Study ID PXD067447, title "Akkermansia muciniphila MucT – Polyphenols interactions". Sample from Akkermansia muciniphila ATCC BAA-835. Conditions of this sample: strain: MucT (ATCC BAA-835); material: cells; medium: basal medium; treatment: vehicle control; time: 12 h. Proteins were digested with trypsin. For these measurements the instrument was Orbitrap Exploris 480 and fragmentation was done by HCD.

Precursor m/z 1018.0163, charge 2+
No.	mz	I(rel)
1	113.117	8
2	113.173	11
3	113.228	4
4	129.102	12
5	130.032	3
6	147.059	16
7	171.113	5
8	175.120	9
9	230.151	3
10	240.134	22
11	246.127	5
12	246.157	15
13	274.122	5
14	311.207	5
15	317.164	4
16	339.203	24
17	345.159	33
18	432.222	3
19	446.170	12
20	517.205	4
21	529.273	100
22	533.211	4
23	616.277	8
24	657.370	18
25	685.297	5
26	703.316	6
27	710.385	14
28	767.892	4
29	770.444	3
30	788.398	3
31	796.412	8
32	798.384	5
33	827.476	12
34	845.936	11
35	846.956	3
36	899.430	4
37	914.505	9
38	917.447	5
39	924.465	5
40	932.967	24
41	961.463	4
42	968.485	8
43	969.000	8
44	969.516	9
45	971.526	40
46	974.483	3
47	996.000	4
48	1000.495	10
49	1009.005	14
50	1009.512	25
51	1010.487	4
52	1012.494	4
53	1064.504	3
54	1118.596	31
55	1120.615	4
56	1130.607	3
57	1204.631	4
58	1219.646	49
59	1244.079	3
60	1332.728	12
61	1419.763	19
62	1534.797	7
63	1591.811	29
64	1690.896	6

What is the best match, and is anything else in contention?
VAC(+71.04)VGDSITFGSGLKPGEAR (0.90)

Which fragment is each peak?
- b2+, 171.113
- y1+, 175.120
- int. C(+71.04)V-CO, 246.127
- y2+, 246.157
- int. C(+71.04)V, 274.122
- a3+, 317.164
- b3+, 345.159
- y4+, 432.222
- int. C(+71.04)VGD, 446.170
- y5+, 529.273
- b6+, 616.277
- y6+, 657.370
- b7-H2O+, 685.297
- b7+, 703.316
- y14++, 710.385
- y15++, 767.892
- y16++, 796.412
- b8-H2O+, 798.384
- y8+, 827.476
- y17++, 845.936
- b9-H2O+, 899.430
- y9+, 914.505
- b9+, 917.447
- y18++, 932.967
- y19++, 968.485
- y10+, 971.526
- precursor-H2O++, 1009.005
- precursor-NH3++, 1009.512
- b10+, 1064.504
- y11+, 1118.596
- y12+, 1219.646
- y13+, 1332.728
- y14+, 1419.763
- y15+, 1534.797
- y16+, 1591.811
- y17+, 1690.896

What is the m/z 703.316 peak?
Peak at m/z 703.316, assigned b7+: the first 7 residues (VACVGDS), charge 1+.

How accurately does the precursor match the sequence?
The calculated m/z comes out at 1018.0175, for an error of -1.2 ppm.